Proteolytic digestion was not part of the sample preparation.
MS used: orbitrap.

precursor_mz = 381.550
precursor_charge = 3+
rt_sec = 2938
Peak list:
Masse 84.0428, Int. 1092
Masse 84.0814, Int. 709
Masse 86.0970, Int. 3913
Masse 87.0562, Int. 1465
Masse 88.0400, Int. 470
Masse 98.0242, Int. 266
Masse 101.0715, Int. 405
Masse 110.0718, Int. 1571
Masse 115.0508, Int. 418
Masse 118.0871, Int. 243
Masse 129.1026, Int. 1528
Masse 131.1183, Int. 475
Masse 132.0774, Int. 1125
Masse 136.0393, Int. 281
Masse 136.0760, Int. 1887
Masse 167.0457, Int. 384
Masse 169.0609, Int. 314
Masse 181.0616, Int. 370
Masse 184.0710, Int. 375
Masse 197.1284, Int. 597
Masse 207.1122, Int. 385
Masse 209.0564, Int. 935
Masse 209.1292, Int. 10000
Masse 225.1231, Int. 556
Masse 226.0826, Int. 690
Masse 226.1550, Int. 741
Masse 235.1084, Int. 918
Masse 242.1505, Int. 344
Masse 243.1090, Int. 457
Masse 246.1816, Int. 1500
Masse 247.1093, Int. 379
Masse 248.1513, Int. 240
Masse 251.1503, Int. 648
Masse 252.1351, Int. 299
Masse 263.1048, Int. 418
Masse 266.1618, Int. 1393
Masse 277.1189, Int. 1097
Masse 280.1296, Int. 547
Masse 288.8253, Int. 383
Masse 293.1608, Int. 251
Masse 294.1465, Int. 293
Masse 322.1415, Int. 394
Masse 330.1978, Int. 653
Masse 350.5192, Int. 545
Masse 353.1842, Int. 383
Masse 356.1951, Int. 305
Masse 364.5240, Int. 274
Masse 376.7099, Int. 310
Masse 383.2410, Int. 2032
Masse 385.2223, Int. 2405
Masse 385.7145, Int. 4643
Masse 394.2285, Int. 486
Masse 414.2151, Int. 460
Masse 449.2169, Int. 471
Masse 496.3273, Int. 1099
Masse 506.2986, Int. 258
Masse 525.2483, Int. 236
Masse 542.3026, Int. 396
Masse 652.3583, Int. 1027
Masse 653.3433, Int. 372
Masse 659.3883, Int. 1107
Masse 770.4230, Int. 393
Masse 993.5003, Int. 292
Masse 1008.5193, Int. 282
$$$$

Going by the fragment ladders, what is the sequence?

The precursor sits at m/z 381.550 with charge 3+, so the neutral mass is 1141.628 Da.

y ladder, read from the C-terminal end, beginning with water plus a proton (19.018):
y1 118.0871: +99.0693 = V
y2 246.1816: +128.0945 = K
y3 383.2410: +137.0594 = H
y4 496.3273: +113.0863 = L/I
y5 659.3883: +163.0610 = Y
Last y ion to whole peptide (MH+): 483.25 = a gap that this step does not resolve

b-ion ladder, read starting at the N-terminus, from a single proton (1.007):
b2 243.1090: +242.1017 = possibly N + Q
b3 356.1951: +113.0861 = L/I

Between the cleavages of b 356.1951 and y 659.3883, by the precursor mass: 128.06 = Q

What the steps support is [242.1017]LQYLHKV; they leave the rest open. Each L may be isoleucine.

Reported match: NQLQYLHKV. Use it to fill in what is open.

The gap of 242.1017 is NQ, calculated 242.102.
The peptide's calculated mass is 1141.624 Da.

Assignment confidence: 99%
Identified fragments: 385.7145 -> y6-NH3++ | 86.0970 -> imm(L/I) | 383.2410 -> y3 | 136.0760 -> imm(Y) | 110.0718 -> imm(H) | 246.1816 -> y2 | 87.0562 -> a1 | 659.3883 -> y5 | 496.3273 -> y4 | 84.0814 -> imm(K-NH3) | 226.0826 -> b2-NH3 | 330.1978 -> y5++ | 394.2285 -> y6++ | 414.2151 -> internal YLH | 243.1090 -> b2 | 101.0715 -> imm(Q) | 770.4230 -> y6-NH3 | 356.1951 -> b3 | 1008.5193 -> b8-NH3 | 118.0871 -> y1